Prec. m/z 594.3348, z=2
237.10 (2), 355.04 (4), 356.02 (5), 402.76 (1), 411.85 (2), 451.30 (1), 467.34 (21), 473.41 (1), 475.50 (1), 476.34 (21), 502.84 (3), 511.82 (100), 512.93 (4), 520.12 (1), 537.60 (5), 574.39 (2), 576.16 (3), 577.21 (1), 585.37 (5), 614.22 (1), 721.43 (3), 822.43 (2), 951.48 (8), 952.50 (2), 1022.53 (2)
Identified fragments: 237.10 -> y2, 467.34 -> y4, 574.39 -> b3, 721.43 -> b4, 822.43 -> b5, 951.48 -> b6, 1022.53 -> b7, 585.37 -> precursor-H2O^2, 952.50 -> b6 M+1
Suggested sequence: (tmtpro)-GVIFTEAF
Confidence: 0.99
Theoretical neutral mass: 1186.6559 Da
Explained intensity: 23%
Bonds covered: 5 of 7
Protein: E3 UFM1-protein ligase 1 (UFL1, O94874)
Residues: 175-182
Taxon: Homo sapiens
Observed mass: 1186.655 Da
Order not fixed by the main ion series: G1-I3

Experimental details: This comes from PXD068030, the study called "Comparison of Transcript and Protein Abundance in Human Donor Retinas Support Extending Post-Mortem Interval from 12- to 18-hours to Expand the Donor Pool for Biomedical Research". This sample is of Homo sapiens origin. Experimental condition: material: retina (macular punch inferior to fovea); mixed in multiplex: post-mortem interval 12 h and 18 h, 7 donors; fraction: high pH fraction 25% acetonitrile. The proteins were cleaved with trypsin. Recorded with CID fragmentation (instrument: Orbitrap Eclipse). Fragments were measured at unit resolution, so match them within 0.5 m/z.